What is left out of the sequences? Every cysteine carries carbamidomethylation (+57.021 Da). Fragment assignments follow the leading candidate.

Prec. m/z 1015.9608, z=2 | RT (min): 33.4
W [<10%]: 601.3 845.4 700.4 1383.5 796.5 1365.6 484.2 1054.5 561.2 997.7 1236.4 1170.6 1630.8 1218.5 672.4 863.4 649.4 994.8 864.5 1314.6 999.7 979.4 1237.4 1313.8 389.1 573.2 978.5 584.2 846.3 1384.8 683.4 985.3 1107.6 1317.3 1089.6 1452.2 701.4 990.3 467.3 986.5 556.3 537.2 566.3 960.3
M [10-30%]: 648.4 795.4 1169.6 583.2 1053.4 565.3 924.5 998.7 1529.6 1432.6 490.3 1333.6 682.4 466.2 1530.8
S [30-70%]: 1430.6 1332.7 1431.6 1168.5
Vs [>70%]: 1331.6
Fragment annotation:
ion	m/z
y11	1331.6
y12	1430.6
y11 13C	1332.7
y12 13C	1431.6
y10	1168.5
y6	648.4
y7	795.4
y10 13C	1169.6
b6-H2O	583.2
y9	1053.4
y8	924.5
y13	1529.6
y4	490.3
b7-H2O	682.4
y13 13C	1530.8
b6	601.3
b8-H2O	845.4
b7	700.4
b12	1383.5
y7 13C	796.5
b12-H2O	1365.6
b5-H2O	484.2
y9 13C	1054.5
y5	561.2
b11	1236.4
y14	1630.8
b11-H2O	1218.5
a7	672.4
b8	863.4
y6 13C	649.4
y11-NH3	1314.6
b11 13C	1237.4
y3	389.1
a6	573.2
b9	978.5
b8-H2O 13C	846.3
b7-H2O 13C	683.4
b10	1107.6
b10-H2O	1089.6
b7 13C	701.4
Best match: EGVDTVVYDEEFSATVDR [confident, 99%]
Share of listed intensity explained: 81%; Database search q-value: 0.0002; Observed mass: 2029.907 Da; Residues whose order the peaks leave open: E1-D4, V16-R18

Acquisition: Origin (species): Mycobacterium tuberculosis variant bovis BCG. Sample conditions: strain: BCG; material: membrane vesicles; extract: SDS-PAGE in-gel tryptic digest. Proteins were cut into peptides with trypsin. Instrument | LTQ Orbitrap Velos Pro. Fragment masses are of low resolution, good to about 0.5 m/z.